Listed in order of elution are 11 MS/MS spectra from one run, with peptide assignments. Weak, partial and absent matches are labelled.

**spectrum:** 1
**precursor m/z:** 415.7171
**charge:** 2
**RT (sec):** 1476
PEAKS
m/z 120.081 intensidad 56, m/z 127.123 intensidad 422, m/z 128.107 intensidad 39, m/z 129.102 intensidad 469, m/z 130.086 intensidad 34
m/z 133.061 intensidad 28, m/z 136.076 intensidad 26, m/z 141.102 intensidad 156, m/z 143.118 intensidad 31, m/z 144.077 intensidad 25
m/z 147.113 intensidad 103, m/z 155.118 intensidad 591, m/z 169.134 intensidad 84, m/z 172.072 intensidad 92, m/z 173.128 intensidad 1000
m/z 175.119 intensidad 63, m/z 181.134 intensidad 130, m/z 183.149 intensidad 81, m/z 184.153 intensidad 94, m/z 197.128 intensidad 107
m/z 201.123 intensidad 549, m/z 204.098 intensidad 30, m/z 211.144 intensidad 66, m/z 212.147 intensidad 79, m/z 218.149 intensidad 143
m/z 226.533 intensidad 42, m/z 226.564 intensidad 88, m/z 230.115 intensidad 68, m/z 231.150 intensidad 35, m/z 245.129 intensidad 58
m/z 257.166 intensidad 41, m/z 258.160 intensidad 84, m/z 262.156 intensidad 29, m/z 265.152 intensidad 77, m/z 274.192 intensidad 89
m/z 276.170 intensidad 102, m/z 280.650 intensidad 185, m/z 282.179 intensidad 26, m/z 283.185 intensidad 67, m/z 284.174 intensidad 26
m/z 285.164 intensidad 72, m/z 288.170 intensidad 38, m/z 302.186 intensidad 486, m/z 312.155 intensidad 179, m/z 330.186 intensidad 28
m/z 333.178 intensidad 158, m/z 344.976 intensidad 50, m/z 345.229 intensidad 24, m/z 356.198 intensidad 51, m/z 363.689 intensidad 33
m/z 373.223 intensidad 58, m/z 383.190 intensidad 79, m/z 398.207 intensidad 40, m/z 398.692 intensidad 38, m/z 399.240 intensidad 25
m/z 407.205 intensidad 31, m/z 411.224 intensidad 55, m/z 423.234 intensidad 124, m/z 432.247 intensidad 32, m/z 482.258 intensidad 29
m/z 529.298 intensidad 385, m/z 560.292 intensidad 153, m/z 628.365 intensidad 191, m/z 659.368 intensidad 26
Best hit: NGVHFTR
Confidence: 55%
Precursor neutral mass: 829.420 Da
Interpreted peaks: 120.081 (immonium F), 144.077 (a2+), 172.072 (b2+), 175.119 (y1+), 276.170 (y2+), 280.650 (y4++), 330.186 (y5++), 407.205 (p-NH3++), 423.234 (y3+), 560.292 (y4+), 659.368 (y5+)

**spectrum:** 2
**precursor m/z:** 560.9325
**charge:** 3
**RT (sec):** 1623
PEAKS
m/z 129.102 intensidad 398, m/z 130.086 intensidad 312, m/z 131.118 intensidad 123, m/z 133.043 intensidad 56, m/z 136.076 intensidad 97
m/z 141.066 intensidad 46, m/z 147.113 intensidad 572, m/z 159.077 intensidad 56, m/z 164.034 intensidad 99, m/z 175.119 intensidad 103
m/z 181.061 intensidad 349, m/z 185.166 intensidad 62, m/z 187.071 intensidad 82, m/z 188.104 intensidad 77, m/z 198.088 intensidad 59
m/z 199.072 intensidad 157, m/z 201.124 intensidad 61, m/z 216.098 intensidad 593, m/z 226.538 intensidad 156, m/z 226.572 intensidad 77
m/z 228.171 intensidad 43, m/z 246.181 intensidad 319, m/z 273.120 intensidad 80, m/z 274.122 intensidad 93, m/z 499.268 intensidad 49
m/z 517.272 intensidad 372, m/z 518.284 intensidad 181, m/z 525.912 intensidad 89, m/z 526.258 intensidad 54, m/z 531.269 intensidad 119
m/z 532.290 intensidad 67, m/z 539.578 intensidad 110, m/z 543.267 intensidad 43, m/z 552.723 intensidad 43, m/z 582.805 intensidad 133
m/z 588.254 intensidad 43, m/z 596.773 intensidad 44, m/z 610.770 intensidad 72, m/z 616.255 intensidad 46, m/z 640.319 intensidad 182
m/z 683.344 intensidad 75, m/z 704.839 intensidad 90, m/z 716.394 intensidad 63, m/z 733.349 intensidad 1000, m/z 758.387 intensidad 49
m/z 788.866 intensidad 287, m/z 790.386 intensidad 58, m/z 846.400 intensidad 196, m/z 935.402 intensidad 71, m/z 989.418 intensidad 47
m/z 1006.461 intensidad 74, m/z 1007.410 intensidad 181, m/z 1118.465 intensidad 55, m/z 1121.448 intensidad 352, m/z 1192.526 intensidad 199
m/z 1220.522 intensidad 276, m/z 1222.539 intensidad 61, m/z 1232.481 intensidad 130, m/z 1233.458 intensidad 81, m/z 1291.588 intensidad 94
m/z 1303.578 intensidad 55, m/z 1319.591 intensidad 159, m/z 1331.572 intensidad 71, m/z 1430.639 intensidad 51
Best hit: SQGEDEYRGAENVVK
Confidence: 99%
Precursor neutral mass: 1679.776 Da
Interpreted peaks: 129.102 (y1-H2O+), 130.086 (y1-NH3+), 136.076 (immonium Y), 147.113 (y1+), 159.077 (int. GE-CO), 187.071 (int. GE), 188.104 (a2+), 198.088 (b2-H2O+), 199.072 (b2-NH3+), 216.098 (b2+), 228.171 (y2-H2O+), 246.181 (y2+), 273.120 (b3+), 518.284 (y9++), 582.805 (y10++), 640.319 (y11++), 704.839 (y12++), 716.394 (y7+), 733.349 (y13++), 788.866 (y14-NH3++)

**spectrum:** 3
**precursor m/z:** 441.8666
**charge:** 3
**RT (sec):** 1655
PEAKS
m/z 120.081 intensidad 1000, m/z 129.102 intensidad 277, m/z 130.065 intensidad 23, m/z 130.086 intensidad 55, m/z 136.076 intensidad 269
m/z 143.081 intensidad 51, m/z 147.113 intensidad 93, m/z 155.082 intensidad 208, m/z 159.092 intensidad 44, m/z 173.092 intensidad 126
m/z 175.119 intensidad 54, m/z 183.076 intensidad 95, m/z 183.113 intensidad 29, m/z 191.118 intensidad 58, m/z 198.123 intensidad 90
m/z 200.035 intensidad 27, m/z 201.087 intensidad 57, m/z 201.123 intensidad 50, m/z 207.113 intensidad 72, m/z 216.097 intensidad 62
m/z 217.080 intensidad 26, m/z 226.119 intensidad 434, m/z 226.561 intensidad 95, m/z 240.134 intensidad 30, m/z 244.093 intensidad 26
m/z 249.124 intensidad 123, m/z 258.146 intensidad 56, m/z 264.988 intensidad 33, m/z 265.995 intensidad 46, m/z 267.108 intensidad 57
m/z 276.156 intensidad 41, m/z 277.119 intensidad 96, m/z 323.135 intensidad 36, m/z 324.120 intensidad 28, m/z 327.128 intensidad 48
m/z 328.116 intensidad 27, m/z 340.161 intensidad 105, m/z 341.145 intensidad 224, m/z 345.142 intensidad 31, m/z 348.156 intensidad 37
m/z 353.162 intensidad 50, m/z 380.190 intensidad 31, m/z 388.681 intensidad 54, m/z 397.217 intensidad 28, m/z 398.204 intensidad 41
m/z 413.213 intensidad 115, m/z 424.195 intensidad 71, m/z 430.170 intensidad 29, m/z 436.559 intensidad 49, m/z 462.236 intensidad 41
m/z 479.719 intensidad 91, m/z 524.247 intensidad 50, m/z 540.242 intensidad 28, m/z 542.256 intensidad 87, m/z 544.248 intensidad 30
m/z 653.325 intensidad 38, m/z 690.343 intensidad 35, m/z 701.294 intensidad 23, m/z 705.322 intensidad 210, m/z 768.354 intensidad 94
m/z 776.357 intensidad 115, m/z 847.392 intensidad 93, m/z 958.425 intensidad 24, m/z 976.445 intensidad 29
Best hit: EAFEAAYEHEK
Confidence: 99%
Precursor neutral mass: 1322.578 Da
Interpreted peaks: 120.081 (immonium F), 129.102 (y1-H2O+), 130.086 (y1-NH3+), 136.076 (immonium Y), 143.081 (int. AA), 147.113 (y1+), 173.092 (a2+), 183.076 (b2-H2O+), 201.087 (b2+), 207.113 (y3++), 249.124 (int. FE-CO), 258.146 (y2-H2O+), 267.108 (int. EH), 276.156 (y2+), 277.119 (int. FE), 348.156 (b3+), 353.162 (y5++), 388.681 (y6++), 413.213 (y3+), 424.195 (y7++), 430.170 (int. YEH), 479.719 (y8-H2O++), 524.247 (y4-H2O+), 542.256 (y4+), 705.322 (y5+), 776.357 (y6+), 847.392 (y7+), 958.425 (y8-H2O+), 976.445 (y8+)

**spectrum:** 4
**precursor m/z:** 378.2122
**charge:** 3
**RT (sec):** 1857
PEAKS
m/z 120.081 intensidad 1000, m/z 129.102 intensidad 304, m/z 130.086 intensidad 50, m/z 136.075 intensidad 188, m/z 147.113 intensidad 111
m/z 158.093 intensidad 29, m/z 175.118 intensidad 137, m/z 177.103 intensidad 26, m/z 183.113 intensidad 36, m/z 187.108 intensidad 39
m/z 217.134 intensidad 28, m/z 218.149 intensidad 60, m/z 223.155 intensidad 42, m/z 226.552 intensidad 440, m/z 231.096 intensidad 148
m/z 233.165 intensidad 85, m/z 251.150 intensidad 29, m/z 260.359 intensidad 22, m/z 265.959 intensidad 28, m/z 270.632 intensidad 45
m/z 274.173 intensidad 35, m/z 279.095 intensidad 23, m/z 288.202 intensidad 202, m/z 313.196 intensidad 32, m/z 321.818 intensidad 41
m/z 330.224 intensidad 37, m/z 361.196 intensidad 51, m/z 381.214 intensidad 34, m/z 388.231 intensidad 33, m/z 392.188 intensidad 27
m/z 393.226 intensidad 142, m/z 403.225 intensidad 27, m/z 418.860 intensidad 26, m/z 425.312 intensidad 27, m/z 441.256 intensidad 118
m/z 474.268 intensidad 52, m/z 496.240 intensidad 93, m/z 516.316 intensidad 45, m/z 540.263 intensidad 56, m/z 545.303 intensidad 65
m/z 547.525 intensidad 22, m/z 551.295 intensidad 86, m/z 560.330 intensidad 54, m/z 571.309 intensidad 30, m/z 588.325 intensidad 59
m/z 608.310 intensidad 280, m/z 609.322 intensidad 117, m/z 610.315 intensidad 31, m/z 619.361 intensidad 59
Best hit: RVGQFAADIR
Confidence: 99%
Precursor neutral mass: 1131.615 Da
Interpreted peaks: 120.081 (b2-NH3++), 158.093 (y1-NH3+), 175.118 (y1+), 288.202 (y2+), 313.196 (b3+), 403.225 (y3+), 441.256 (b4+), 474.268 (y4+), 545.303 (y5+), 560.330 (a5+), 588.325 (b5+)

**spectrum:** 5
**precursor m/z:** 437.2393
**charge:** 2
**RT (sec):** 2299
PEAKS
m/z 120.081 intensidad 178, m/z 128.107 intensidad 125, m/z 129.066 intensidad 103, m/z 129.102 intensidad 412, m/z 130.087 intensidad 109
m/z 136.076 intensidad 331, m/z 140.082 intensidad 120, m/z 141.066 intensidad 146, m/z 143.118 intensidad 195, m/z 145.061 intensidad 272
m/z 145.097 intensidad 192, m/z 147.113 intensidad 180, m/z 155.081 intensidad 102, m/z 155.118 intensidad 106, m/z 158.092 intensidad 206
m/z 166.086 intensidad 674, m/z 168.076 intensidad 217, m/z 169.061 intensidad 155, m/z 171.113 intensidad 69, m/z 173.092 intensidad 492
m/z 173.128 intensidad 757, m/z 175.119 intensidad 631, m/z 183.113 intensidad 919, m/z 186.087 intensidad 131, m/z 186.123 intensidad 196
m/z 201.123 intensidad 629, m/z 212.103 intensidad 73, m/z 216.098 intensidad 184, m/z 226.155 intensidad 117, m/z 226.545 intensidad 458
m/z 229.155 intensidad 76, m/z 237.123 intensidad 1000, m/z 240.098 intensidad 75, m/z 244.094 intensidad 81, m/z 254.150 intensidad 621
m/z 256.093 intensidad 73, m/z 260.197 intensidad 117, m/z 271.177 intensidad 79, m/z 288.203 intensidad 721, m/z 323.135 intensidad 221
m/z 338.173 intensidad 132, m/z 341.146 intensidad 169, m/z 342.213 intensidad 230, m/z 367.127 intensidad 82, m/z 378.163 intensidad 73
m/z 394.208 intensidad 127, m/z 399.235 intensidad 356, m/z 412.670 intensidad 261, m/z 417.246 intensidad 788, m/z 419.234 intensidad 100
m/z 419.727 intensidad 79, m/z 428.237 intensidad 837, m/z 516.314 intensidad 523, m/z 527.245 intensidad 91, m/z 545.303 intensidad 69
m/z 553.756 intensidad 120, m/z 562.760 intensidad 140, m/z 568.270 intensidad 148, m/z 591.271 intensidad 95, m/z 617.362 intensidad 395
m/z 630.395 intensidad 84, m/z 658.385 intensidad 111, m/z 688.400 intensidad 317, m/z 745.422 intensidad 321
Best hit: QGATVELR
Confidence: 90%
Precursor neutral mass: 872.464 Da
Interpreted peaks: 158.092 (a2+), 168.076 (b2-H2O+), 169.061 (b2-NH3+), 175.119 (y1+), 186.087 (b2+), 240.098 (b3-NH3+), 271.177 (y2-NH3+), 288.203 (y2+), 341.146 (b4-NH3+), 399.235 (y3-H2O+), 417.246 (y3+), 428.237 (p-H2O++), 516.314 (y4+), 568.270 (b6-H2O+), 617.362 (y5+), 688.400 (y6+), 745.422 (y7+)

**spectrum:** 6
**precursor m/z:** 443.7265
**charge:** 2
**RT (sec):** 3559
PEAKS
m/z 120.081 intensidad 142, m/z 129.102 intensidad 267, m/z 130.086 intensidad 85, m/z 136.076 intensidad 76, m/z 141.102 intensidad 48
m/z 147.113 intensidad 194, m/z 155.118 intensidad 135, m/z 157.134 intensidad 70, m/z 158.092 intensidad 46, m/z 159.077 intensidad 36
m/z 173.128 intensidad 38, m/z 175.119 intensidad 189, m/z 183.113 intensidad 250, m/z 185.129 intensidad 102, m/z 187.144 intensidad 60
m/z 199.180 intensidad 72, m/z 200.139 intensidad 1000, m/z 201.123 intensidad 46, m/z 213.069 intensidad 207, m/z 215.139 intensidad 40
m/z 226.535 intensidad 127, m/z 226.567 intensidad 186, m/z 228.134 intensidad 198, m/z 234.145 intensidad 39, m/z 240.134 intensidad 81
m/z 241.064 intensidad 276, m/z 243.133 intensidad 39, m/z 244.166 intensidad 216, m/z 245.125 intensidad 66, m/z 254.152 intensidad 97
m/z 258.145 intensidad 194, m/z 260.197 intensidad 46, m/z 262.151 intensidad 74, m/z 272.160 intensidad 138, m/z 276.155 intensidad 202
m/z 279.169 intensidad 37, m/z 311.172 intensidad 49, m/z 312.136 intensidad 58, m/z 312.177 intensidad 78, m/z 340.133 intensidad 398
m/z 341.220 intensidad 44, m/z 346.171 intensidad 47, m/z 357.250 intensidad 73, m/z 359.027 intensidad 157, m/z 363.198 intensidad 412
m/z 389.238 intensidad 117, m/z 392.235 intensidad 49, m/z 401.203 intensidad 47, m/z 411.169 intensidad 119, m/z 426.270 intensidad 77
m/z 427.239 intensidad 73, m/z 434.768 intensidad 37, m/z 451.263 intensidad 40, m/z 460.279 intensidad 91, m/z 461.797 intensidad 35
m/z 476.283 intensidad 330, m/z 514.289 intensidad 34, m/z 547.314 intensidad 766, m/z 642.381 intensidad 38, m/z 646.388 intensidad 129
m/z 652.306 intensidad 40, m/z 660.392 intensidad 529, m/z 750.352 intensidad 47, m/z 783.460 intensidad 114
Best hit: C[Pyro-carbamidomethyl]PVALTSR
Confidence: 75%
Precursor neutral mass: 885.438 Da
Interpreted peaks: 158.092 (y1-NH3+), 175.119 (y1+), 213.069 (a2+), 241.064 (b2+), 245.125 (y2-NH3+), 262.151 (y2+), 312.136 (a3+), 340.133 (b3+), 346.171 (y3-NH3+), 363.198 (y3+), 411.169 (b4+), 476.283 (y4+), 547.314 (y5+), 646.388 (y6+)

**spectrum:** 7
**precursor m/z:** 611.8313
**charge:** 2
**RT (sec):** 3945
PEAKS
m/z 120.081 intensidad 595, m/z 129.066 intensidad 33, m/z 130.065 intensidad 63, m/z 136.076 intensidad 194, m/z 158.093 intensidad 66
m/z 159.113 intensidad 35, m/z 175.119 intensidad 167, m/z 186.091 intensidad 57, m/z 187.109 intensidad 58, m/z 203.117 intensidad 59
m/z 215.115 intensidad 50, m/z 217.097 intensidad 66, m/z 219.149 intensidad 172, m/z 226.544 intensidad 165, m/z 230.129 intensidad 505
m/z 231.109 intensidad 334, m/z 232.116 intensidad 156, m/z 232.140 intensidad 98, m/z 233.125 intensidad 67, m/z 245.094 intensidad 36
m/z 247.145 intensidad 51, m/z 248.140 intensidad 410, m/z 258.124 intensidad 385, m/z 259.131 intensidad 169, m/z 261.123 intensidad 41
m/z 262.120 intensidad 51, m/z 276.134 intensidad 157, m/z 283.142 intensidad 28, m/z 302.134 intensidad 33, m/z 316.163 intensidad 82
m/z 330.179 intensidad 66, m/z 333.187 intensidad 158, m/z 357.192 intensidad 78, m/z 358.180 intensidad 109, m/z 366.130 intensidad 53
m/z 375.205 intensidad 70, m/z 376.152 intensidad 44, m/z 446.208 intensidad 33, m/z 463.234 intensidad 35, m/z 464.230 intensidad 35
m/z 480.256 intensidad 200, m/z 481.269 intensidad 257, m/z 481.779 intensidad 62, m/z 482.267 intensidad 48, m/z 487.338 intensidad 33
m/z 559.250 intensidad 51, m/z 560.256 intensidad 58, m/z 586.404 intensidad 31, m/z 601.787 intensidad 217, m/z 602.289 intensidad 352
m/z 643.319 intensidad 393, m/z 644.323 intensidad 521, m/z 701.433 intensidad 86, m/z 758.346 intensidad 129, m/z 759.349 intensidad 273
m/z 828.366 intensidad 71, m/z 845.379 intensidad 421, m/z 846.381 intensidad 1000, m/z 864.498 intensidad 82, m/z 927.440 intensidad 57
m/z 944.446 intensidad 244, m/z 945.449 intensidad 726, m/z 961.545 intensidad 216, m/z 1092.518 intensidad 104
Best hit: FNPYDVAIKR
Confidence: 85%
Precursor neutral mass: 1221.648 Da
Interpreted peaks: 120.081 (immonium F), 136.076 (immonium Y), 158.093 (y1-NH3+), 175.119 (y1+), 245.094 (b2-NH3+), 262.120 (b2+), 481.269 (y8++), 487.338 (y4+), 586.404 (y5+), 701.433 (y6+), 864.498 (y7+), 961.545 (y8+)

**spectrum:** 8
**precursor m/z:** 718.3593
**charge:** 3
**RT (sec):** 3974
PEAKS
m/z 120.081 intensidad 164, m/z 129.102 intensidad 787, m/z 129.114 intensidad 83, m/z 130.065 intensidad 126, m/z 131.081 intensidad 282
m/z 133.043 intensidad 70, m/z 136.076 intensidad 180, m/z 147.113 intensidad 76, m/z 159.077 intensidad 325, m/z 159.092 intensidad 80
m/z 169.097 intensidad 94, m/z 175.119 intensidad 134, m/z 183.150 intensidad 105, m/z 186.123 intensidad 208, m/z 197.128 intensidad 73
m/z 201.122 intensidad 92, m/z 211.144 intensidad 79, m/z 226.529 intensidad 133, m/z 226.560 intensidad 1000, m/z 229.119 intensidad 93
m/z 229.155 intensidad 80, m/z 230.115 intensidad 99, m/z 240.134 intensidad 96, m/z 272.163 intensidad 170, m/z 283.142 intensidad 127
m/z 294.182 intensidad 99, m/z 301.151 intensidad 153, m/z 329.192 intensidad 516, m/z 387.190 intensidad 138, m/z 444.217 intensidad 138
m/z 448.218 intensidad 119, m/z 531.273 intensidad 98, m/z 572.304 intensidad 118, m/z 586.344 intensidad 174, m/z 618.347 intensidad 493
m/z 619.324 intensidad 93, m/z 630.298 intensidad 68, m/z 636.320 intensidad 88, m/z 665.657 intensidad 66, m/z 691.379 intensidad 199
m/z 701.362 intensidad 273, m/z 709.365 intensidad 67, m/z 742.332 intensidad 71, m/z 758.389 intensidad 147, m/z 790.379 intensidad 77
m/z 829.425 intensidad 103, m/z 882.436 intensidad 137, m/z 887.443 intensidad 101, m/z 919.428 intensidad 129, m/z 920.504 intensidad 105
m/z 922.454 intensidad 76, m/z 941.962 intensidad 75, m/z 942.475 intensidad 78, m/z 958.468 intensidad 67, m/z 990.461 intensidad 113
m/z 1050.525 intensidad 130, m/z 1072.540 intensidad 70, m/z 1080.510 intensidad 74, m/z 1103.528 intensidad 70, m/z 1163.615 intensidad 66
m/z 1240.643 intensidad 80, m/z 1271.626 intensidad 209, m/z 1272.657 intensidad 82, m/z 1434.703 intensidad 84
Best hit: no confident match
Precursor neutral mass: 2152.056 Da

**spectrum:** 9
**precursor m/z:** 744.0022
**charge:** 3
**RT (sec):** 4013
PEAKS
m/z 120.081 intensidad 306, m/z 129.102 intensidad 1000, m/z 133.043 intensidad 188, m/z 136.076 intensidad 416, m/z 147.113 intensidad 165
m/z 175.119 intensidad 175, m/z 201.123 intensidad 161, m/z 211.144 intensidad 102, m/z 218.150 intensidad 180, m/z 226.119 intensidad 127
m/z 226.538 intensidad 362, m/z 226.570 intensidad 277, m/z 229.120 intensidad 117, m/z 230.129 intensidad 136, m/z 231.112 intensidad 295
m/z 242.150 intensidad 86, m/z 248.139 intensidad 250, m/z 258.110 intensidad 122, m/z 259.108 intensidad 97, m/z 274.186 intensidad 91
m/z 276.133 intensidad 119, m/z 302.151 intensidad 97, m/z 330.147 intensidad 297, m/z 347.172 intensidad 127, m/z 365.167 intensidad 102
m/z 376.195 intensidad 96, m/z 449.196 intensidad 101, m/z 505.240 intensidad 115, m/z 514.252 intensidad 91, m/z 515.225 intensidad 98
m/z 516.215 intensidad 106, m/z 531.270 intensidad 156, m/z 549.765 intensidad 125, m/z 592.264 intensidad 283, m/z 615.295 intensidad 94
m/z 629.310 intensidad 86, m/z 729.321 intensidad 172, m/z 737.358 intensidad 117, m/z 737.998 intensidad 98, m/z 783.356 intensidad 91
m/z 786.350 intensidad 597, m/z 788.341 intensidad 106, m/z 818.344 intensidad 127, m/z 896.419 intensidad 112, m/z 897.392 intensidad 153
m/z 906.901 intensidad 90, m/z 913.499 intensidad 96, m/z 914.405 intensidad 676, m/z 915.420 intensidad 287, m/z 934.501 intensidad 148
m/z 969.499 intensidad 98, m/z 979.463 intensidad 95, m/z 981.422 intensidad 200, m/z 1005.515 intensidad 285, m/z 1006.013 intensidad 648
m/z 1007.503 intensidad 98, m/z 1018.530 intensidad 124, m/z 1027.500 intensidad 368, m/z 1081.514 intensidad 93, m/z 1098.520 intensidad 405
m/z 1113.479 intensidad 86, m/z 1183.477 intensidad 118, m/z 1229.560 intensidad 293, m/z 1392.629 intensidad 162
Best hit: QFAADMTAYMAIQGHSESNR with an M+2 precursor
Confidence: 98%
Precursor neutral mass: 2228.985 Da (M+2 peak)
Interpreted peaks: 120.081 (immonium F), 136.076 (immonium Y), 175.119 (y1+), 242.150 (int. IQ), 248.139 (a2+), 258.110 (int. AAD), 259.108 (b2-NH3+), 276.133 (b2+), 330.147 (b3-NH3+), 347.172 (b3+), 365.167 (y6++), 376.195 (y3+), 449.196 (y8-NH3++), 505.240 (y4+), 514.252 (y9++), 515.225 (b5-H2O+), 516.215 (b5-NH3+), 549.765 (y10++), 592.264 (y5+), 615.295 (y11++), 729.321 (y6+), 786.350 (y7+), 818.344 (b8-H2O+), 897.392 (y8-NH3+), 914.405 (y8+), 981.422 (b9-H2O+), 1027.500 (y9+), 1081.514 (y10-NH3+), 1098.520 (y10+), 1183.477 (b11-H2O+), 1229.560 (y11+), 1392.629 (y12+)

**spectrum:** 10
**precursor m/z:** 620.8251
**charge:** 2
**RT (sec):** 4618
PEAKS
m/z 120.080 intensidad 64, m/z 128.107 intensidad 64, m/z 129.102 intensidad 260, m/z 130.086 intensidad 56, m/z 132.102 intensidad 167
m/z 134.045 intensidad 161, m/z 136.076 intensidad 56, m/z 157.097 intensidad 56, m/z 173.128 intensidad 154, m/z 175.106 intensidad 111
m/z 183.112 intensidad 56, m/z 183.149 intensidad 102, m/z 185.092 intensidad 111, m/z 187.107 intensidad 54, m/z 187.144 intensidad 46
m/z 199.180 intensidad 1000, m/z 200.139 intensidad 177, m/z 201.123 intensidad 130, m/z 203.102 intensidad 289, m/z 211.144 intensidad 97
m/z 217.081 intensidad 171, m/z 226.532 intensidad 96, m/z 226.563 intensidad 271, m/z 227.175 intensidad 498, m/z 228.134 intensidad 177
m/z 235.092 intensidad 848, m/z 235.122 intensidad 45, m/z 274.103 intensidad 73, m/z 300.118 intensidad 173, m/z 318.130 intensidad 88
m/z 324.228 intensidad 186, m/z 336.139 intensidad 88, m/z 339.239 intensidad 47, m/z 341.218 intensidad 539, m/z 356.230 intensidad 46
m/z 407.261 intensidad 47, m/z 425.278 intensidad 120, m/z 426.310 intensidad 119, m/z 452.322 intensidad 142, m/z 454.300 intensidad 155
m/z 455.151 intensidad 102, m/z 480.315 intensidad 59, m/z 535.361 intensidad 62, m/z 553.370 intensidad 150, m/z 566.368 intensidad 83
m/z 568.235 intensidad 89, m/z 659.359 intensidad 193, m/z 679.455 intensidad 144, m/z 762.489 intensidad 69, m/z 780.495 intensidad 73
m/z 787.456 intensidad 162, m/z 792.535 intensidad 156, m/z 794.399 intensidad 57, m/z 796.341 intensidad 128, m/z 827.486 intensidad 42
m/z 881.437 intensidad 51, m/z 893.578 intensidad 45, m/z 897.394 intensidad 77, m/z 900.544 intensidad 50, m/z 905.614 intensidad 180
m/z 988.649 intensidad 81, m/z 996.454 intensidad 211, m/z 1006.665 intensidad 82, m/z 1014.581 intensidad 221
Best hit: VTLDIHDSDIL
Confidence: 80%
Precursor neutral mass: 1239.636 Da
Interpreted peaks: 132.102 (y1+), 173.128 (a2+), 183.112 (b2-H2O+), 201.123 (b2+), 227.175 (y2-H2O+), 794.399 (b7+), 881.437 (b8+), 996.454 (b9+)

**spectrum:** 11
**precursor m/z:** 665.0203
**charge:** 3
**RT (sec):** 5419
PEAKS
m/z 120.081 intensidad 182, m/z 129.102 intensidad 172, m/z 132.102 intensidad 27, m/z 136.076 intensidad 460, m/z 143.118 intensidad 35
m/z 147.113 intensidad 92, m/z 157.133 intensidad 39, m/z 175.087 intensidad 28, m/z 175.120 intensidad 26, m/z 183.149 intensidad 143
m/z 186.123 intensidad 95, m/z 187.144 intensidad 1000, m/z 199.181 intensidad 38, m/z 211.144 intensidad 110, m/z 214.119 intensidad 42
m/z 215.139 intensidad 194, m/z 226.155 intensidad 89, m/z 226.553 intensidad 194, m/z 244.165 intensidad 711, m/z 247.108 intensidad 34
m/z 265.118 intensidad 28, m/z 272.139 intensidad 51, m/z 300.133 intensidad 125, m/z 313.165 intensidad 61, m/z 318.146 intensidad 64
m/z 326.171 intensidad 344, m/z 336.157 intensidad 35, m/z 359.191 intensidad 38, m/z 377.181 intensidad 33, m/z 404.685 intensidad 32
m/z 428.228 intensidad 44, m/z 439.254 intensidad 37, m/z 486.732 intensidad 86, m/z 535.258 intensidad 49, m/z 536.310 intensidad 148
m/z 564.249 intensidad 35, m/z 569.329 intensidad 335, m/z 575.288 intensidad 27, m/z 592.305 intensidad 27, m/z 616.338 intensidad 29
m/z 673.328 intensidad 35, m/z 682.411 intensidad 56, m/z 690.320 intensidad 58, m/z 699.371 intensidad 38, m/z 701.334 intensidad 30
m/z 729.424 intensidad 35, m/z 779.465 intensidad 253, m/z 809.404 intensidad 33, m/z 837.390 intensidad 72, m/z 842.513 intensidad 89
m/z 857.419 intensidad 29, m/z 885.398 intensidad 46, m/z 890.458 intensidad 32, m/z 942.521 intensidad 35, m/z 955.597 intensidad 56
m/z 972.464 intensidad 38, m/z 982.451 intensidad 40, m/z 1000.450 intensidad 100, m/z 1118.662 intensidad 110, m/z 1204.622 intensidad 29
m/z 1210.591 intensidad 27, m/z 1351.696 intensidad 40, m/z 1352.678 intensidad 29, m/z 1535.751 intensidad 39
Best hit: TLPW[Oxidation]KFDFYPLPLDPK
Confidence: 65%
Precursor neutral mass: 1992.039 Da
Interpreted peaks: 120.081 (immonium F), 129.102 (y1-H2O+), 136.076 (immonium Y), 147.113 (y1+), 183.149 (int. LP-CO), 187.144 (a2+), 211.144 (int. LP), 215.139 (b2+), 226.155 (y2-H2O+), 244.165 (y2+), 272.139 (int. PW[Oxidation]-CO), 300.133 (int. PW[Oxidation]), 326.171 (int. PLD), 359.191 (y3+), 428.228 (int. PW[Oxidation]K), 439.254 (int. LPLD), 536.310 (int. PLPLD), 569.329 (y5+), 682.411 (y6+), 690.320 (int. PW[Oxidation]KFD), 779.465 (y7+), 837.390 (int. PW[Oxidation]KFDF), 942.521 (y8+), 1204.622 (y10+), 1351.696 (y11+)

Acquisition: The sample originates from Fervidobacterium pennivorans DSM 9078. Experimental condition: strain: DSM 9078; genome: CP003260. Cleaved with trypsin. Mass spectrometer: Orbitrap Exploris 480.